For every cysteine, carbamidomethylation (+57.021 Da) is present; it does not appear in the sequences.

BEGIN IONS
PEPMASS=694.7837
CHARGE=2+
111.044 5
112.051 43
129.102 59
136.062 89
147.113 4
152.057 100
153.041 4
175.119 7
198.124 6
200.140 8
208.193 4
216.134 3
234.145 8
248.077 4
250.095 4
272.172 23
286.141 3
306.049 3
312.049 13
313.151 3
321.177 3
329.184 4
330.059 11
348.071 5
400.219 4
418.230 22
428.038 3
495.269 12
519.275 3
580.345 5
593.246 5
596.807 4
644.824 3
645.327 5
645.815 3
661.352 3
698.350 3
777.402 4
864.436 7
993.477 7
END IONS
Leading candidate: AKES[+79.9663]GGSVPGS[+79.9663]PR (confidence 75%) / AKESGGS[+79.9663]VPGS[+79.9663]PR (confidence 15%)
These differ only in where the modification sits.
Protein match: VHS domain-containing protein (NCU04724, Q7S6I0) | Protein positions: 348-360
Assigned peaks (first sequence): 175.119 [y1], 272.172 [y2], 593.246 [y5], 200.140 [b2], 329.184 [b3], 495.269 [y5-H3PO4], 698.350 [b8-H3PO4]

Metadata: Biological source: Neurospora crassa. Experimental condition: strain: FGSC 2489; genotype: wild type; medium: Vogel's salts, pre-grown on 2% sucrose; treatment: D-xylose; dose: 2 mM; time: 2 minute; extract: IMAC phosphopeptide enrichment. Proteins were digested with trypsin. The peptides were measured on Q Exactive.